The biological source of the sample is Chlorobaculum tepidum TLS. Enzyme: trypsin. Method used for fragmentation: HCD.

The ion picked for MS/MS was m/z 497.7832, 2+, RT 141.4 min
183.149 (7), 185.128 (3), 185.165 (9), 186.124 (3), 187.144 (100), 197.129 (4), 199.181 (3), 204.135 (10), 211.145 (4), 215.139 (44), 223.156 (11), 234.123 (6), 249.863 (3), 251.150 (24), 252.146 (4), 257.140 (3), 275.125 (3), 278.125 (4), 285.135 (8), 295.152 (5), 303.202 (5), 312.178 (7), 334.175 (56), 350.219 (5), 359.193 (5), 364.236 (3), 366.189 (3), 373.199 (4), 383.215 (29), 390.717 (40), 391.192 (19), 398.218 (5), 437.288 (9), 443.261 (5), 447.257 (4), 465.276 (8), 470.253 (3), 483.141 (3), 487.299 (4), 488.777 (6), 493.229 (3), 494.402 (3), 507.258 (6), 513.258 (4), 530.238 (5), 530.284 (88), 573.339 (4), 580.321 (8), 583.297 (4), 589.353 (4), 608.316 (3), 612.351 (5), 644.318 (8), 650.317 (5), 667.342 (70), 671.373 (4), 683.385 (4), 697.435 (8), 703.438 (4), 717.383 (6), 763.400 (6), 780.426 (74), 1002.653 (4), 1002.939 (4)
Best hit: TILHFAHR
Confidence in the match: 0.99
Mods: none; Calculated mass: 993.5508 Da; Error: +1.0 ppm; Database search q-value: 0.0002; Species: Chlorobaculum tepidum; Measured neutral mass: 993.552 Da; Termini: one end was not made by the enzyme; Order not fixed by the main ion series: H7-R8
Marked peaks: 187.144: a(2) | 530.284: y(4) | 780.426: y(6) | 667.342: y(5) | 334.175: y(5)++ | 215.139: b(2) | 390.717: y(6)++ | 383.215: y(3) | 251.150: internal LH | 223.156: internal LH-CO | 285.135: internal HF | 312.178: y(2) | 488.777: precursor-H2O++ | 763.400: y(6)-NH3 | 650.317: y(5)-NH3 | 295.152: y(2)-NH3 | 612.351: b(5) | 398.218: internal LHF | 513.258: y(4)-NH3 | 683.385: b(6) | 447.257: y(7)++ | 197.129: b(2)-H2O | 366.189: y(3)-NH3 | 493.229: internal HFAH | 364.236: internal ILH | 257.140: internal HF-CO